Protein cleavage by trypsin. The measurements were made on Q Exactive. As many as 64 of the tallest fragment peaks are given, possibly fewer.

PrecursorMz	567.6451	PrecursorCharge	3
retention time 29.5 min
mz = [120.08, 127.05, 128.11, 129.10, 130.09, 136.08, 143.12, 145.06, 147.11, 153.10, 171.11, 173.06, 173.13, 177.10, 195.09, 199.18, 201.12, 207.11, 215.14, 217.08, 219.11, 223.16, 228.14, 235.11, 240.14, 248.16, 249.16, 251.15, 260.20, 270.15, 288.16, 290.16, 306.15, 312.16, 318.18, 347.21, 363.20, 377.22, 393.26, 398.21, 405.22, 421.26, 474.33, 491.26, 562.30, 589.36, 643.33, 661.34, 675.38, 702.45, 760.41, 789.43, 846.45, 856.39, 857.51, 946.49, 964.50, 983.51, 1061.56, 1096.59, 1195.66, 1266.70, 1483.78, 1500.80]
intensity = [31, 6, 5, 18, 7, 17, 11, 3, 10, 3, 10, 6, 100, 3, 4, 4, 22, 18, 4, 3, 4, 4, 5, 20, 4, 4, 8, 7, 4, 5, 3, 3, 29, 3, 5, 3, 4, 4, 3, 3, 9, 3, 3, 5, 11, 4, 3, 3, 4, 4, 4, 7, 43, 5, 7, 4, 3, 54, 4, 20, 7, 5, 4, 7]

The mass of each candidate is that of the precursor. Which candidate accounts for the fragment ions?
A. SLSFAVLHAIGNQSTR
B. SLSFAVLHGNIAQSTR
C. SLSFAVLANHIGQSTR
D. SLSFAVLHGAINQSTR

B (SLSFAVLHGNIAQSTR). Number of matched b and y ions: 10 for A, 13 for B, 9 for C and 11 for D.

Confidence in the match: fairly high, 90%
Assignments: 363.20 [y3 +STR]; 491.26 [y4 +Q]; 562.30 [y5 +A]; 675.38 [y6 +I]; 789.43 [y7 +N]; 846.45 [y8 +G]; 983.51 [y9 +H]; 1096.59 [y10 +L]; 1195.66 [y11 +V]; 1266.70 [y12 +A]; 1500.80 [y14 +SF]; 201.12 [b2 +SL]; 288.16 [b3 +S]; 1483.78 [y14-17]; 270.15 [b3-18]; 173.13 [a2]; 143.12 [int AV-28]; 171.11 [int AV]; 195.09 [int HG]; 207.11 [int SF-28]; 219.11 [int FA]; 223.16 [int LH-28]; 228.14 [int NI]; 235.11 [int SF]; 251.15 [int LH]; 306.15 [int SFA]; 318.18 [int FAV]; 405.22 [int SFAV]; 421.26 [int AVLH]; 120.08 [immonium F]